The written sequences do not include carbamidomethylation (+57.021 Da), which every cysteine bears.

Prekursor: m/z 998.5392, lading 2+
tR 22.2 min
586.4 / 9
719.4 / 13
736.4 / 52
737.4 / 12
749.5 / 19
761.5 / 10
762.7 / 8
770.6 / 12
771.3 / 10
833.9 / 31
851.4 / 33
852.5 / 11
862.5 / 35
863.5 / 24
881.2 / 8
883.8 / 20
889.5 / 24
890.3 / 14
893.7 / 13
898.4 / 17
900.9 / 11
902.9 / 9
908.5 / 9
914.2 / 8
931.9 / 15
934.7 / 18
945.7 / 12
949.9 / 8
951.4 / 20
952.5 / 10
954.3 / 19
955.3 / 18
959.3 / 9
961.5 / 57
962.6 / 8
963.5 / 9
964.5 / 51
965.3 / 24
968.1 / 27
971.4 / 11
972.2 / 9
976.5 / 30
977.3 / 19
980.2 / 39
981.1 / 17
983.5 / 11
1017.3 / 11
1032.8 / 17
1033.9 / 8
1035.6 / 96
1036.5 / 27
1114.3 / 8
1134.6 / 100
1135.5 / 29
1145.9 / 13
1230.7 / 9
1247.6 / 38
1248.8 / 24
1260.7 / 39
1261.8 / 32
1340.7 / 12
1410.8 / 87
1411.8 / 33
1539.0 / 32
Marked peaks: y7 736.4, y8 851.4, y9 964.5, y10 1035.6, y11 1134.6, y12 1247.6, y13 1410.8, y14 1539.0, y15++ 833.9, b5 586.4, b6 749.5, b7 862.5, b8 961.5, b9 1032.8, b11 1260.7, y7-NH3 719.4, y7 M+1 737.4, y8 M+1 852.5, b7 M+1 863.5, b8 M+1 962.6, y9 M+1 965.3, b9 M+1 1033.9, y10 M+1 1036.5, y11 M+1 1135.5, y12 M+1 1248.8, b11 M+1 1261.8, y13 M+1 1411.8
Peptide: TVEKKYIVALDQGTTSSR
Chance of being right: 0.99
Modifications: none | Mass error: +0.1 ppm | Matched intensity: 64% | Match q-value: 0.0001 | Neutral mass: 1995.064 Da

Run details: Peptides were generated by digestion with trypsin. The spectra come from LTQ Orbitrap Elite, and fragmentation was by CID. Low-resolution MS/MS; allow 0.5 m/z on fragment masses.